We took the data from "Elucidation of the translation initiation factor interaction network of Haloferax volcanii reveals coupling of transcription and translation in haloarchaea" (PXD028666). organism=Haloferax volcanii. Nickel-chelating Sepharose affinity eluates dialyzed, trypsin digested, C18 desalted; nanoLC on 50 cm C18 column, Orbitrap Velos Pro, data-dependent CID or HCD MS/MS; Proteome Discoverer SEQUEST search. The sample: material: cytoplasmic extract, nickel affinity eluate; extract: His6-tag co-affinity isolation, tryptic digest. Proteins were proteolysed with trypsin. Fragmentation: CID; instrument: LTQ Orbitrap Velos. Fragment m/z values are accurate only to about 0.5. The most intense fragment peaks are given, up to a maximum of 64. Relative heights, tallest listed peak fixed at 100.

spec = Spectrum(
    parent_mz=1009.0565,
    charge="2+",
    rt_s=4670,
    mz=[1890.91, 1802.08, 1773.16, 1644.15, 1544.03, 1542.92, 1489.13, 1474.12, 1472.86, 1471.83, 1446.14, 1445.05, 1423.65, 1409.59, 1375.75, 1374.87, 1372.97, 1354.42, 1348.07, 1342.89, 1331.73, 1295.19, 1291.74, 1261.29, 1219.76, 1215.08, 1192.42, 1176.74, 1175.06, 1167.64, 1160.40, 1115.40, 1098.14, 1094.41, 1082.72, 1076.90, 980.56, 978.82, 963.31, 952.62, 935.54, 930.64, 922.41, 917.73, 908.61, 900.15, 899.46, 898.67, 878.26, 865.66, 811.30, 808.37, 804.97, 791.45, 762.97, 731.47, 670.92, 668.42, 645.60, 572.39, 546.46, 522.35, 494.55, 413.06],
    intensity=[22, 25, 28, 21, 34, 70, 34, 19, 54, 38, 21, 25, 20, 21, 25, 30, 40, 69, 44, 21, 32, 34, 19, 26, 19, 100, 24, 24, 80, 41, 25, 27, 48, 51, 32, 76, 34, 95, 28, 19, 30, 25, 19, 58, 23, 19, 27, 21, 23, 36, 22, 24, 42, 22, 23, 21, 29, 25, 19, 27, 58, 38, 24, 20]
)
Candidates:
#1 TTYRVGLLTNGPVVAQEAK	very strong, 99%
PTMs: none
Calculated monoisotopic mass: 2016.1004 Da
Order taken from the database: T1-R4, V5-L7, L8-N10, P12-V13, Q16-K19
Annotation: b15 at 1542.92; y5 at 546.46; b13 at 1372.97; b4 at 522.35; b14 at 1471.83; b15 iso1 at 1544.03; b11 at 1176.74; b7 at 791.45; y9 at 898.67; y6 at 645.60